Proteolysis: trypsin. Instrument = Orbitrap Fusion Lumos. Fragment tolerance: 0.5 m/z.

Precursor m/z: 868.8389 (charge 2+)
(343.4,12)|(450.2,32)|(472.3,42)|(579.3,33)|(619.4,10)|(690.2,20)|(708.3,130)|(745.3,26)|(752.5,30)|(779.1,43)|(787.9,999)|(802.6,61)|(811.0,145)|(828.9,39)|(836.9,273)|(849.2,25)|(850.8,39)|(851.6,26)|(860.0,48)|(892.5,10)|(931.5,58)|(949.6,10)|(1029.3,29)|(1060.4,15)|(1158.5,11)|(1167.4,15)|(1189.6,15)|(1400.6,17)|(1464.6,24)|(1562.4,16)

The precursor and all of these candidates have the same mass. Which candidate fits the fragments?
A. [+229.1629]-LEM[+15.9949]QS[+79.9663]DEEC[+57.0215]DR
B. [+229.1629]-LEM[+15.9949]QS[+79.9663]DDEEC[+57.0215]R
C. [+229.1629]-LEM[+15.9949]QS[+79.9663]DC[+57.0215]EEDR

Choice A, [+229.1629]-LEM[+15.9949]QS[+79.9663]DEEC[+57.0215]DR. Match counts for b and y ions: 9 for A, 6 for B and 7 for C.

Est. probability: 99%
Ion assignments: 343.4 (b1), 450.2 (y3), 472.3 (b2), 579.3 (y4), 619.4 (b3), 690.2 (y5-H2O), 708.3 (y5), 860.0 (p-H2O^2), 931.5 (b6-H3PO4), 1029.3 (b6), 1060.4 (b7-H3PO4), 1158.5 (b7), 1167.4 (y9-H3PO4), 1189.6 (b8-H3PO4), 1464.6 (b10-H3PO4)